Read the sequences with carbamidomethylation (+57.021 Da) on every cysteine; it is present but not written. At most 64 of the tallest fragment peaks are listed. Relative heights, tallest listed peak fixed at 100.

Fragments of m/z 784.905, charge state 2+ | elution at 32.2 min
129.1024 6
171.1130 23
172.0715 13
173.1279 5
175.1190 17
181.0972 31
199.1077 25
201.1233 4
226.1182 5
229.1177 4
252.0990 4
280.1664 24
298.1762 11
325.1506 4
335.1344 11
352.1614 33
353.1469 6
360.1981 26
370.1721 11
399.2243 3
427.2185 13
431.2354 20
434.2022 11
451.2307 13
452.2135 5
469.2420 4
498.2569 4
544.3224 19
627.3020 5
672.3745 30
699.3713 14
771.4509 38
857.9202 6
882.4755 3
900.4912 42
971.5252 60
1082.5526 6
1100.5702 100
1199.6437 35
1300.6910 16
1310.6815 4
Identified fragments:
- 175.1190: y1 +R
- 360.1981: y4 +GGA
- 431.2354: y5 +A
- 544.3224: y6 +L
- 672.3745: y7 +Q
- 771.4509: y8 +V
- 900.4912: y9 +E
- 971.5252: y10 +A
- 1100.5702: y11 +E
- 1199.6437: y12 +V
- 1300.6910: y13 +T
- 699.3713: y14²⁺ +P
- 172.0715: b2 +GN
- 370.1721: b4 +PT
- 469.2420: b5 +V
- 882.4755: y9-H2O
- 1082.5526: y11-H2O
- 252.0990: b3-NH3
- 352.1614: b4-H2O
- 353.1469: b4-NH3
- 451.2307: b5-H2O
- 452.2135: b5-NH3
- 171.1130: int PT-CO
- 173.1279: int TV-CO
- 181.0972: int PT-H2O
- 199.1077: int PT
- 201.1233: int TV
- 229.1177: int VE
- 280.1664: int PTV-H2O
- 298.1762: int PTV
- 427.2185: int PTVE
- 498.2569: int PTVEA
- 627.3020: int PTVEAE
Proposed sequence: GNPTVEAEVQLAGGAR
Certainty: secure
Other contenders: none in contention
Modifications: none
Intensity explained: 93%
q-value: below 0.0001
Neutral mass: 1567.795 Da
Stretches of unproven order: G1-N2, G13-A15

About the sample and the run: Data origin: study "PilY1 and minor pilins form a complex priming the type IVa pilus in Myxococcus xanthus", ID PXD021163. Organism: Myxococcus xanthus DK 1622. The protease here was trypsin. Instrument for these spectra: Q Exactive.